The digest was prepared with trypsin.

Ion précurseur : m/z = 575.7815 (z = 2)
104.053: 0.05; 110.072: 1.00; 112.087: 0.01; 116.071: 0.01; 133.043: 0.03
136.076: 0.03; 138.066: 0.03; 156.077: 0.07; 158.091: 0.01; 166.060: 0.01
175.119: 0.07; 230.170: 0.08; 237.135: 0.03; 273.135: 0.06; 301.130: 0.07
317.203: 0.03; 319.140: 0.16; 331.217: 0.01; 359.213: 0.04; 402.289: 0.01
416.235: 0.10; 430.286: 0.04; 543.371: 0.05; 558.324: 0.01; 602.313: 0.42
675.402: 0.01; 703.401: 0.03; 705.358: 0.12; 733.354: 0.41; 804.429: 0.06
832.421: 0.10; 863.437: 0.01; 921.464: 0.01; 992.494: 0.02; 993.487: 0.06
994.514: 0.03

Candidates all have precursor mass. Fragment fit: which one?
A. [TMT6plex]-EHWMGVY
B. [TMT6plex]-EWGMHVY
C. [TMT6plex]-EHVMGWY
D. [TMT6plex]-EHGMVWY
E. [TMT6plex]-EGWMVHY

E = [TMT6plex]-EGWMVHY. Matched ions (b and y): 1 for A, 3 for B, 1 for C, 1 for D and 6 for E.

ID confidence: highly likely
Fragment annotation: immonium M = 104.053, immonium H = 110.072, immonium Y = 136.076, cleaved tag = 230.170, internal-VH = 237.135, y2-18 = 301.130, y2 = 319.140, a1 = 331.217, b1 = 359.213, b2 = 416.235, b3 = 602.313, a4 = 705.358, b4 = 733.354, a5 = 804.429, b5 = 832.421